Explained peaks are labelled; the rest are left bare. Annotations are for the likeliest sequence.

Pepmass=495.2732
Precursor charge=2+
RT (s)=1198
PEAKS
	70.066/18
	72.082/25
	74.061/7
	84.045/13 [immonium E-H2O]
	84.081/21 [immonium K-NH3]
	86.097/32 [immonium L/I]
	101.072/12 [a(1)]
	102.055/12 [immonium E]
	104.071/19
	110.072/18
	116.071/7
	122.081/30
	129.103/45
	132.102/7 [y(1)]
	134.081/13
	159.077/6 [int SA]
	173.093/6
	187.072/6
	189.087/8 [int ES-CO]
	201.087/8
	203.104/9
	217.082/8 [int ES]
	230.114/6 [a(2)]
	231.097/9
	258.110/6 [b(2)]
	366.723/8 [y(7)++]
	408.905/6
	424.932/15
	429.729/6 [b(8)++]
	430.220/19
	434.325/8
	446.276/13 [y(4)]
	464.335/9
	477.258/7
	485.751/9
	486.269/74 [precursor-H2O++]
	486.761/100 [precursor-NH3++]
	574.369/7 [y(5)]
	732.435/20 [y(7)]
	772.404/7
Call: QESAKSARL (fairly confident)
Modifications: none; Chemical formula: C40H72N14O15; Precursor mass error: +1.7 ppm; Share of listed intensity explained: 54%; Cleavages seen: 4 of 8; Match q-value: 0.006; Source protein: Staphylococcal nuclease domain-containing protein 1 (SND1, Q7KZF4); Species: Homo sapiens

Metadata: Biological source: Homo sapiens. Sample details: strain: HMy2.C1R transfected with HLA-B*40:02; material: B lymphoblastoid cells; extract: HLA class I-bound peptides (W6/32 immunoaffinity, acid elution). Protease: none. Instrument used: Q Exactive. Fragmentation used: HCD.